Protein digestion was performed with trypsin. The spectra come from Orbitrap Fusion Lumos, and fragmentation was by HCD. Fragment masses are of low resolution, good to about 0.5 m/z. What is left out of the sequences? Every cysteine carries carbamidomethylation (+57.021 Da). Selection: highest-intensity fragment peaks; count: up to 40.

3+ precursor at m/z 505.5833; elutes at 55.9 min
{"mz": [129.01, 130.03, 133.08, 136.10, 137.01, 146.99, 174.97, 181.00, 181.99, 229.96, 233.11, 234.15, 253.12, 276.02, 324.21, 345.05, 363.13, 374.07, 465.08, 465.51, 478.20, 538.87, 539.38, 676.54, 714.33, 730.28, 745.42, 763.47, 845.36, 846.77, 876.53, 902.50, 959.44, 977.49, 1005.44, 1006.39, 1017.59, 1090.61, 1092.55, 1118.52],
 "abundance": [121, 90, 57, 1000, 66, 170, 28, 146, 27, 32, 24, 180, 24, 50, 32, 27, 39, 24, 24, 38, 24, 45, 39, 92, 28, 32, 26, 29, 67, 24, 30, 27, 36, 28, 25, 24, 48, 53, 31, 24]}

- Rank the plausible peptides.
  {"YCDSILREMLSK": 0.99}

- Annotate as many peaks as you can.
  129.01 (y1-H2O), 136.10 (Y immonium), 146.99 (y1), 234.15 (y2), 324.21 (b2), 478.20 (y4), 538.87 (y9++), 676.54 (y11++), 745.42 (y6-H2O), 763.47 (y6), 876.53 (y7)

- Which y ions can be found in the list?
  y1, y2, y4, y6, y7, y9 and y11.

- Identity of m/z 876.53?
  The peak at m/z 876.53 is assigned to y7, which represents the last 7 residues (LREMLSK), charge 1+.

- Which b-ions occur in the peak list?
  b2.